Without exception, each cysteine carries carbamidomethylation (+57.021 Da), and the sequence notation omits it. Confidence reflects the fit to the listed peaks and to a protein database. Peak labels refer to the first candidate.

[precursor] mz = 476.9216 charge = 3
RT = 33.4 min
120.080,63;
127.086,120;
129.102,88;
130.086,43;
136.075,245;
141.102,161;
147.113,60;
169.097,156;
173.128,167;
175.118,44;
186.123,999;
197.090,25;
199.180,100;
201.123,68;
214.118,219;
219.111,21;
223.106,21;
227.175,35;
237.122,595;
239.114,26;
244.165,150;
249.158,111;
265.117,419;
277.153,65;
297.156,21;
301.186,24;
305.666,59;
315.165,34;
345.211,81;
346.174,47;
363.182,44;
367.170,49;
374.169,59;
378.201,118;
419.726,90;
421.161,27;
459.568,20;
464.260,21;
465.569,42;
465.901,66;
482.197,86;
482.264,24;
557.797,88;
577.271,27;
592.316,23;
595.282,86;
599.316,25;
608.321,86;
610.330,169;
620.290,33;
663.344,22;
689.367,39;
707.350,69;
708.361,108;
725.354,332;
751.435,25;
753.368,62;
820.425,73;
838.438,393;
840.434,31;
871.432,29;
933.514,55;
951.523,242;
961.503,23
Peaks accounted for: y1 +K at 147.113, y2 +P at 244.165, y3 +T at 345.211, y4 +H at 482.264, y5++ +A at 277.153, y6 +G at 610.330, y6++ at 305.666, y7 +D at 725.354, y7++ at 363.182, y8 +L at 838.438, y8++ at 419.726, y9 +L at 951.523, y10++ +Y at 557.797, y11++ +T at 608.321, b2 +NV at 214.118, b3 +T at 315.165, y1-H2O at 129.102, y1-NH3 at 130.086, y4-H2O at 464.260, y6-H2O at 592.316, y7-H2O at 707.350, y8-H2O at 820.425, y9-H2O at 933.514, y11-H2O++ at 599.316, b2-NH3 at 197.090, b3-H2O at 297.156, a2 at 186.123, int(VT-CO) at 173.128, int(LL-CO) at 199.180, int(VT) at 201.123, int(LL) at 227.175, int(TY-CO) at 237.122, int(HT) at 239.114, int(TY) at 265.117, int(GAHT) at 367.170, int(TYL) at 378.201, imm(Y) at 136.075
Hits:
- NVTYLLDGAHTPK, 0.99
Modified residues: none
Precursor error: +1.5 ppm
Explained intensity: 78%
Cleavages seen: 11 of 12
Source protein: Putative folylpolyglutamate synthase (F25B5.6, Q09509)
Location: 351-363
Precursor neutral mass: 1427.743 Da

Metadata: The sample originates from Caenorhabditis elegans. Digestion enzyme: trypsin. Instrument = Orbitrap Exploris 480; fragmentation = HCD.